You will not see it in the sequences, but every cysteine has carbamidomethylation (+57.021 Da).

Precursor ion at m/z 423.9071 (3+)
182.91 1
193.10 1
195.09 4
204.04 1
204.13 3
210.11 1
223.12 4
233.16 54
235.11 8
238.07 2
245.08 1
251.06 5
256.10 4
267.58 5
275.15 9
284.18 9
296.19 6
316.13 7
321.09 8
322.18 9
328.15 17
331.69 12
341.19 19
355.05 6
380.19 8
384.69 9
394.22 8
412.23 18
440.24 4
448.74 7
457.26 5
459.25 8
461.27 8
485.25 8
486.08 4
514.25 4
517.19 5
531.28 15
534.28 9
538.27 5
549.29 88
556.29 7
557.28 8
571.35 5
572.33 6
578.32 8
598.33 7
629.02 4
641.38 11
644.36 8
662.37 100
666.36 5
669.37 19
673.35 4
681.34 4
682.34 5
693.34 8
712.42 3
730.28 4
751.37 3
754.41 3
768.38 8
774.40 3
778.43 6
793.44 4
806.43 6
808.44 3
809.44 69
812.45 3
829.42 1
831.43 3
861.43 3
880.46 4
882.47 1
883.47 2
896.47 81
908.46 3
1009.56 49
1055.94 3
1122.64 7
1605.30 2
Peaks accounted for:
y2: 204.13
y3: 341.19
y4: 412.23
y5: 549.29
y5++: 275.15
y6: 662.37
y6++: 331.69
y7: 809.44
y8: 896.47
y8++: 448.74
y9: 1009.56
y10: 1122.64
b4: 461.27
a2: 233.16
internal HG: 195.09
internal SF: 235.11
internal LHAH: 459.25
internal SFLH: 485.25
First choice: FILSFLHAHGK, 0.99
Molecular formula: C62H92N16O13; Precursor mass error: -2.8 ppm; Intensity explained: 62%; Cleavages seen: 9 of 10; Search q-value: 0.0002; Source protein: Telomerase-binding protein EST1A (Smg6, P61406); Residues: 891-901; Taxon: Mus musculus

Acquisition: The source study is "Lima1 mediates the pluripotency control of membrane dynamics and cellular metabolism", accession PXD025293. Material from Mus musculus was analysed. Proteins were digested with trypsin. Mass spectrometer: timsTOF Pro. Where isotope peaks gave a fragment's charge, it was converted to its singly charged m/z.